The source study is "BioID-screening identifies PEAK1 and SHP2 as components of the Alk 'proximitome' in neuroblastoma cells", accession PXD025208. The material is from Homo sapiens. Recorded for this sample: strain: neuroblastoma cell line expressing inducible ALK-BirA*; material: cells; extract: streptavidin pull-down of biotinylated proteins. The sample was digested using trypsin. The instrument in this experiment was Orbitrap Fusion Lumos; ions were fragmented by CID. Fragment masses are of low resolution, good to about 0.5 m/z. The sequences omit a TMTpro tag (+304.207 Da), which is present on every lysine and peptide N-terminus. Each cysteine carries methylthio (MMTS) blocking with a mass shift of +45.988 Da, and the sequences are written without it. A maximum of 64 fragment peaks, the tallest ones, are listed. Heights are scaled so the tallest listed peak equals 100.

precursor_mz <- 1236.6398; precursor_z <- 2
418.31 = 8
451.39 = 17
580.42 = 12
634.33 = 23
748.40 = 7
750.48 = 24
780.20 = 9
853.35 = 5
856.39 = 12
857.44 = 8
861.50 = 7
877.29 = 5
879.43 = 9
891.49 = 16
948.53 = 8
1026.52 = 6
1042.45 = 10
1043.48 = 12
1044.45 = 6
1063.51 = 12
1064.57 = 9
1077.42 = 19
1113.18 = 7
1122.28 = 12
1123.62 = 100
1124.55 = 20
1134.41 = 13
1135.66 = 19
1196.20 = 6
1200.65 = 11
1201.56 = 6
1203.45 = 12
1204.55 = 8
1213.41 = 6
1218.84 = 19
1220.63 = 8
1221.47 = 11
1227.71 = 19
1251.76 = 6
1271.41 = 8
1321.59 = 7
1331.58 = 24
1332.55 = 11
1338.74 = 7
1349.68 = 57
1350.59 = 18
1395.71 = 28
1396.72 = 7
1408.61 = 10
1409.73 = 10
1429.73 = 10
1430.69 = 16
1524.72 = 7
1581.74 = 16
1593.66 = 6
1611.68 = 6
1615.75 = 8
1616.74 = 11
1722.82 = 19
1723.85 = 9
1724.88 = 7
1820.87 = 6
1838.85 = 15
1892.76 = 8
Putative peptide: LTDEQGEGSQPFEGLEK [very strong, 99%]
PTMs: only the fixed ones
Mass error: -1.1 ppm
Intensity explained: 65%
Backbone bonds with an ion: 13 of 16
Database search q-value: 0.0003
Protein match: Autophagy-related protein 2 homolog B (ATG2B, Q96BY7)
Position in protein: 136-152
Ions assigned: 418.31 is b1; 451.39 is y1; 580.42 is y2; 634.33 is b3; 750.48 is y4; 861.50 is y5-H2O; 879.43 is y5; 891.49 is b5; 948.53 is b6; 1026.52 is y6; 1077.42 is b7; 1123.62 is y7; 1124.55 is y7 M+1; 1134.41 is b8; 1221.47 is b9; 1227.71 is parent-H2O^2; 1251.76 is y8; 1331.58 is b10-H2O; 1332.55 is b10-H2O M+1; 1338.74 is y9; 1349.68 is b10; 1350.59 is b10 M+1; 1395.71 is y10; 1396.72 is y10 M+1; 1429.73 is b11-NH3; 1524.72 is y11; 1581.74 is y12; 1593.66 is b12; 1722.82 is b13; 1723.85 is b13 M+1; 1820.87 is y14-H2O; 1838.85 is y14